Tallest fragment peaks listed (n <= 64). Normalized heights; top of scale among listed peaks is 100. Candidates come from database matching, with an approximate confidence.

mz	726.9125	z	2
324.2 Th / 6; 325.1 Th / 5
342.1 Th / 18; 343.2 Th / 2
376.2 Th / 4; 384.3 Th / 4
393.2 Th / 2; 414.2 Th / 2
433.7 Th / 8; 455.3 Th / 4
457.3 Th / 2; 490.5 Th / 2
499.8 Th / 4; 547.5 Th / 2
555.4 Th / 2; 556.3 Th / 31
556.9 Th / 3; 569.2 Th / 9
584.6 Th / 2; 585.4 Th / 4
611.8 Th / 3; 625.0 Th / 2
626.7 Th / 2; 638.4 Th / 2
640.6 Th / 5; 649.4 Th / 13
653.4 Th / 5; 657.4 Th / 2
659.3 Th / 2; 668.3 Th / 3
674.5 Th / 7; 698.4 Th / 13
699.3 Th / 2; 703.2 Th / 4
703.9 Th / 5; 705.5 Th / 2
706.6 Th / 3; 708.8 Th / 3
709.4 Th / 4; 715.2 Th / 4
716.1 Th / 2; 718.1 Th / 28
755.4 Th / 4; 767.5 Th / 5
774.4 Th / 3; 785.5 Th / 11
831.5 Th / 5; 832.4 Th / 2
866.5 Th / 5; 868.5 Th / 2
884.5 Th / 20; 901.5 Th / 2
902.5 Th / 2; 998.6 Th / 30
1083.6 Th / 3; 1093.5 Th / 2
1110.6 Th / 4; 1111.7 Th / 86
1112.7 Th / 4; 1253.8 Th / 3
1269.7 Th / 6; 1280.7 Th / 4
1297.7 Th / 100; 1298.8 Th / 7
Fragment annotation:
m/z 342.1: y2
m/z 455.3: y3
m/z 569.2: y4
m/z 668.3: y5
m/z 755.4: y6
m/z 868.5: y7
m/z 1110.6: y9
m/z 556.3: y9(2+)
m/z 457.3: b2
m/z 585.4: b3
m/z 698.4: b4
m/z 785.5: b5
m/z 884.5: b6
m/z 998.6: b7
m/z 1111.7: b8
m/z 1297.7: b9
m/z 324.2: y2-H2O
m/z 767.5: b5-H2O
m/z 866.5: b6-H2O
m/z 1280.7: b9-NH3
m/z 1083.6: a8
m/z 1269.7: a9
m/z 718.1: precursor-H2O(2+)
m/z 699.3: b4 M+1
m/z 1112.7: b8 M+1
m/z 1298.8: b9 M+1
Proposed peptide: [TMT6plex]-LNQLSVNLWH [secure]
Formula: C64[13C]4H106N17[15N]O17
Theoretical neutral mass: 1451.8088 Da
Precursor error: +1.1 ppm
Intensity explained: 76%
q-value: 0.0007
Protein: VPS35 endosomal protein-sorting factor-like (VPS35L, Q7Z3J2)
Protein positions: 909-918
Residues whose order the peaks leave open: none

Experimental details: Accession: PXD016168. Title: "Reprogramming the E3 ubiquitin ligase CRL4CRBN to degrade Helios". The biological source of the sample is Homo sapiens. Sample details: run type: fraction series; strain: Jurkat; material: cells; health: T-cell acute lymphoblastic leukemia cell line; time: 4 hours; tmt channels: vehicle (DMSO) x3, ALV1 1 µM, ALV2 1 µM; fraction: 5. Digestion protease: trypsin. The measurements used Orbitrap Fusion Lumos as the mass spectrometer and CID for fragmentation. Expect fragment mass errors of up to 0.5 m/z.